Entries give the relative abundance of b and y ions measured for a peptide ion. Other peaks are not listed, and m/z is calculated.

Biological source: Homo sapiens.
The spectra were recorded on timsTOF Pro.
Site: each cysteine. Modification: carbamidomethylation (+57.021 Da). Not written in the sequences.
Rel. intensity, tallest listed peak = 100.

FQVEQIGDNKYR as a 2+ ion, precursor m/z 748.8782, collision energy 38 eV
276.134 100 b2+
375.203 99 b3+
504.245 74 b4+
580.320 61 y4+
632.304 91 b5+
745.388 76 b6+
752.369 53 y6+
865.453 70 y7+
993.511 76 y8+
1122.554 16 y9+
1221.622 16 y10+

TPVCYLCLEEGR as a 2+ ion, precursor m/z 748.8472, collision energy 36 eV
199.108 29 b2+
232.140 22 y2+
298.176 25 b3+
361.183 23 y3+
458.207 30 b4+
490.226 29 y4+
603.310 35 y5+
621.270 36 b5+
734.354 26 b6+
763.340 67 y6+
876.424 100 y7+
1007.469 35 b8+
1039.488 64 y8+
1199.518 29 y9+
1298.587 21 y10+

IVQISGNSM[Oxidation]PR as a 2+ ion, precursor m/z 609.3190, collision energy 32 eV
213.160 48 b2+
272.172 76 y2+
341.218 54 b3+
419.207 20 y3+
454.302 31 b4+
506.239 46 y4+
541.334 7 b5+
620.282 29 y5+
677.304 50 y6+
764.336 100 y7+
877.420 40 y8+
1005.478 22 y9+
1104.547 16 y10+